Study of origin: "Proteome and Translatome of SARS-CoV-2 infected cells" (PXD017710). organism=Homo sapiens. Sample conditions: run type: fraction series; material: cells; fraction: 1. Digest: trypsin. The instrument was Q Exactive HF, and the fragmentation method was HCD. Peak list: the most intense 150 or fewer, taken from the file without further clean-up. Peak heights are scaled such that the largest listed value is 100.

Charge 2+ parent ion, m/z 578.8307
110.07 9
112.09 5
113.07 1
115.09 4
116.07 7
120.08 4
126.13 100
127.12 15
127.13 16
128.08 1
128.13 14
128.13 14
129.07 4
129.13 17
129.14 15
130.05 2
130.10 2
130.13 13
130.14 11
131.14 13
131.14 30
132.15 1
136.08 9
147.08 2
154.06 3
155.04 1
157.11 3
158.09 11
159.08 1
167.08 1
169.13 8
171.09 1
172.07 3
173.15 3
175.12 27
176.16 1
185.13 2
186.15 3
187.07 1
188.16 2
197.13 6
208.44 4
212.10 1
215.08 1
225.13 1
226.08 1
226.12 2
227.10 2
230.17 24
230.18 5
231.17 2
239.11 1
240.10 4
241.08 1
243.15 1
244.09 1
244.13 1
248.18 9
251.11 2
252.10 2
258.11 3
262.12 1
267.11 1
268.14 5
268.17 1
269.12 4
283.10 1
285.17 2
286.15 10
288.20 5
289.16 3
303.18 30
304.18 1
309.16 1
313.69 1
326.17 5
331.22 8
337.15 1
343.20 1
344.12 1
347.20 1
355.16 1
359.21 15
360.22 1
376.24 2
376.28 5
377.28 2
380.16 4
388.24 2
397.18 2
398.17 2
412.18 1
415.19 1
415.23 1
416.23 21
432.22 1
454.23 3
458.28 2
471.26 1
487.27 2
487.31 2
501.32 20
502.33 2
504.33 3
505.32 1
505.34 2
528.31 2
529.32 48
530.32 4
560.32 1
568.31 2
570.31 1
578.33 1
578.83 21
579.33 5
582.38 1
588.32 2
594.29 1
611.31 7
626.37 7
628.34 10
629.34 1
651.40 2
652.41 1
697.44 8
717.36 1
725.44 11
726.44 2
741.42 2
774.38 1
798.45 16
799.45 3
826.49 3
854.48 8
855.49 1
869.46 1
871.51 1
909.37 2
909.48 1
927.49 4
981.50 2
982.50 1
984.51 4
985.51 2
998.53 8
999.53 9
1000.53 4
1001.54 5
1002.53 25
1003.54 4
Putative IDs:
#1 (tmt)-EGLPVEQR (confident, 99%)
PTMs: a TMT 6/10/11-plex tag on the N-terminus
Formula: C47[13C]4H86N13[15N]O16
Calculated mass: 1155.6451 Da
Explained intensity: 71%
Cleavages seen: 7 of 7
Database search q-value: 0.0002
Source protein: Alpha-ketoglutarate-dependent dioxygenase FTO (FTO, Q9C0B1)
Protein's organism: Homo sapiens
Measured neutral mass: 1155.647 Da
Interpreted peaks:
- 126.13: reporter ion
- 529.32: b3
- 303.18: y2
- 131.14: reporter ion
- 175.12: y1
- 230.17: intact tag
- 416.23: b2
- 578.83: precursor++
- 501.32: a3
- 129.13: reporter ion
- 127.13: reporter ion
- 798.45: y7
- 129.14: reporter ion
- 127.12: reporter ion
- 359.21: b1
- 128.13: reporter ion
- 128.13: reporter ion
- 131.14: reporter ion
- 130.13: reporter ion
- 130.14: reporter ion
- 725.44: b5
- 158.09: y1-NH3
- 286.15: y2-NH3
- 628.34: y5
- 331.22: a1
- 854.48: b6
- 169.13: int(PV-CO)
- 697.44: a5
- 626.37: b4
- 611.31: y5-NH3
- 197.13: int(PV)
- 326.17: int(PVE)
- 579.33: precursor++ iso1
- 112.09: Imm-R-NH3
- 240.10: int(EQ-H2O)
- 530.32: b3 iso1
- 826.49: a6
- 454.23: int(PVEQ)
- 157.11: y1-H2O
- 258.11: int(EQ)
- 799.45: y7 iso1
- 285.17: y2-H2O
- 726.44: b5 iso1
- 741.42: y6
- 231.17: intact tag iso1
- 388.24: a2
- 502.33: a3 iso1
- 432.22: y3
- 304.18: y2 iso1
- 855.49: b6 iso1
- 132.15: reporter ion iso1
- 415.19: y3-NH3
- 360.22: b1 iso1
- 629.34: y5 iso1
- 268.17: int(GLP)